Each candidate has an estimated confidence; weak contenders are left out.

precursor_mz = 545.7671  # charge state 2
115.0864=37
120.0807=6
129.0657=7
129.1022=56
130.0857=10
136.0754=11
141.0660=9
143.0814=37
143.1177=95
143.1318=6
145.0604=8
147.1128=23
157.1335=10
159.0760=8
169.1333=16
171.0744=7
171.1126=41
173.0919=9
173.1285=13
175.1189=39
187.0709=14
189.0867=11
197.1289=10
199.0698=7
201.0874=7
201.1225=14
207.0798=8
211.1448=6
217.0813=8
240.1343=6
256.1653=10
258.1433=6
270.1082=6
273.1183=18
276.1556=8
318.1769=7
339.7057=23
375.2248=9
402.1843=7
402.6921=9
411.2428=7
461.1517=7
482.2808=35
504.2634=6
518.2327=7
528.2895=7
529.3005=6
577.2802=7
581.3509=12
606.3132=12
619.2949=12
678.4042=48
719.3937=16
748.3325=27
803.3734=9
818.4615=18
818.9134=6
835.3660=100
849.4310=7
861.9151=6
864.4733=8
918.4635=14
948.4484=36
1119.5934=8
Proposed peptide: AALSEDEVEK - high
PTMs: none
Calculated mass: 1089.5190 Da
Share of listed intensity explained: 36%
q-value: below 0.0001
Precursor neutral mass: 1089.520 Da
Order taken from the database: none
Assigned peaks:
- 115.09: a2
- 129.10: y1-H2O
- 130.09: y1-NH3
- 143.08: b2
- 147.11: y1
- 256.17: b3
- 258.14: y2-H2O
- 276.16: y2
- 375.22: y3
- 461.15: int. SEDE
- 504.26: y4
- 619.29: y5
- 748.33: y6
- 835.37: y7
- 948.45: y8
Likely also present: SGQVLEVSGSK, charge 2, m/z 545.79; its peaks: b2 145.06, b3 273.12, y6 606.31, y7 719.39, y8 818.46

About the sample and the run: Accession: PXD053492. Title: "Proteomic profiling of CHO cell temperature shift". The sample material stems from Cricetulus griseus. Conditions of this sample: strain: CHO-K1 (monoclonal antibody producing); material: cells; medium: SFM-II; treatment: 37 °C (no shift). Digest: trypsin. Fragment spectra were generated by HCD and measured on Orbitrap Eclipse.